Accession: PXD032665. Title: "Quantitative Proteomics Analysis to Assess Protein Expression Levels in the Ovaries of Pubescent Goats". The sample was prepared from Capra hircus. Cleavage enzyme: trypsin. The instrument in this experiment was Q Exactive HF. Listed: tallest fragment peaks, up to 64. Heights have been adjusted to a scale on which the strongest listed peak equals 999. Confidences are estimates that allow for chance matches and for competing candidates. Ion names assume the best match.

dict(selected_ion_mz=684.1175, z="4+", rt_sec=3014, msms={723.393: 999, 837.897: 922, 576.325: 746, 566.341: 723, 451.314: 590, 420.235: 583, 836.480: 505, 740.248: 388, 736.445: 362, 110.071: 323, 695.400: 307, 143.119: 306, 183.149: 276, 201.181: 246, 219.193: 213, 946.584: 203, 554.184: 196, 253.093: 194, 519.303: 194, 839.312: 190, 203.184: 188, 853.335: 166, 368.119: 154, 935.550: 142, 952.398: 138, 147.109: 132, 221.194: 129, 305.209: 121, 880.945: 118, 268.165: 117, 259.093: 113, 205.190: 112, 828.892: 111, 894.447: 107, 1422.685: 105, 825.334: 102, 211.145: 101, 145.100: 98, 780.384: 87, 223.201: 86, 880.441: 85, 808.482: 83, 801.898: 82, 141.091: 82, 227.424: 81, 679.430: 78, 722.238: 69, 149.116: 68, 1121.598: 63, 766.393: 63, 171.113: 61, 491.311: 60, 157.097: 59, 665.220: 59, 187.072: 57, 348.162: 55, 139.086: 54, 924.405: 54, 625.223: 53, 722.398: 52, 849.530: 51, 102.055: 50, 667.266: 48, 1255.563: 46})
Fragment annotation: y1 451.314; y2 566.341; y3 679.430; y4 736.445; y5 849.530; y6 946.584; b1 420.235; b2 519.303; b3 576.325; b4 723.393; b5 836.480; b6 935.550; b8 1121.598; b11 1422.685; b12^2+ 780.384; b13^2+ 837.897; b14^2+ 894.447; b13-H2O^2+ 828.892; a2 491.311; a4 695.400; a5 808.482; internal IG-CO 143.119; internal VG 157.097; internal IG 171.113; internal IP-CO 183.149; internal GE 187.072; internal IP 211.145; internal DH 253.093; internal PIG 268.165; internal DHD 368.119; immonium E 102.055; immonium H 110.071; cleaved tag 305.209
Peptide call: [iTRAQ8plex]-DVGFIVGEGEDHDIPIGIDK[iTRAQ8plex]
Reliability: very strong, 99%
PTMs: an iTRAQ 8-plex tag on the N-terminus and an iTRAQ 8-plex tag on K20
Theoretical neutral mass: 2732.4482 Da
Error: -2.7 ppm
Backbone bonds with an ion: 16 of 19
Order not shown by the fragments: G7-E8, G9-D11